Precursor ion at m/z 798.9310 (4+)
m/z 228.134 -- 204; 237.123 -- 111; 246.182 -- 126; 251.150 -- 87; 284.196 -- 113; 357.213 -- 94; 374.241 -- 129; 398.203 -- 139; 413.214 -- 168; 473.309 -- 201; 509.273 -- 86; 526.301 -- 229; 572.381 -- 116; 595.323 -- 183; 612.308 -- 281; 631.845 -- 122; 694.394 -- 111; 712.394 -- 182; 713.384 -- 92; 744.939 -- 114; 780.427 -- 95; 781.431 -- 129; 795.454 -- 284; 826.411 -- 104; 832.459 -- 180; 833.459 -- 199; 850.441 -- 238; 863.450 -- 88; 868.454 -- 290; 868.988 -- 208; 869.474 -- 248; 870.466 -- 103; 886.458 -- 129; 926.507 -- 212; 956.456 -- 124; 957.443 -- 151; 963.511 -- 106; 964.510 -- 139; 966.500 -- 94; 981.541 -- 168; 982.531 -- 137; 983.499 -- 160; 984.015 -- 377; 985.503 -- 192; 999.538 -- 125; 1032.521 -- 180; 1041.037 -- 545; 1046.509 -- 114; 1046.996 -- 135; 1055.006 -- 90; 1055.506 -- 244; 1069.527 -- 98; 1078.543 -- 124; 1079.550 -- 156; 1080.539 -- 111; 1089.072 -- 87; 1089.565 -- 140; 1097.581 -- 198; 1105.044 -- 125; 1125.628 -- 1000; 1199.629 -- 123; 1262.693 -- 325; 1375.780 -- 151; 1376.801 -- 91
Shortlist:
1. IGQNISVSSLLNDDFTILHPDNQVVVQVK (firm)
Modifications: none | Molecular formula: C141H230N38O46 | Calculated monoisotopic mass: 3191.6826 Da | Matched intensity: 61% | Bond coverage: 18 of 28 | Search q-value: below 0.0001 | Measured neutral mass: 3191.695 Da | Order not shown by the fragments: I1-N4, S6-V7, P20-V24, V28-K29
Annotated peaks: 228.134 (int NI); 246.182 (y2+); 251.150 (int LH); 357.213 (y3-NH3+); 374.241 (y3+); 413.214 (b4+); 473.309 (y4+); 509.273 (b5-NH3+); 526.301 (b5+); 572.381 (y5+); 595.323 (b6-H2O+); 631.845 (y11++); 694.394 (b7-H2O+); 712.394 (b7+); 744.939 (y13++); 781.431 (b8-H2O+); 795.454 (y14++); 868.454 (b9-H2O+); 868.988 (y15++); 886.458 (b9+); 926.507 (y16++); 981.541 (b10-H2O+); 982.531 (b10-NH3+); 984.015 (y17++); 999.538 (b10+); 1032.521 (y18-NH3++); 1041.037 (y18++); 1089.072 (y19-NH3++); 1089.565 (y19-NH3++ isotope); 1097.581 (y19++); 1125.628 (y10+); 1262.693 (y11+); 1375.780 (y12+)

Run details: In terms of species, the sample is from Maribacter sp. MAR_2009_72. Digestion protease: trypsin. Instrument: Q Exactive HF, HCD.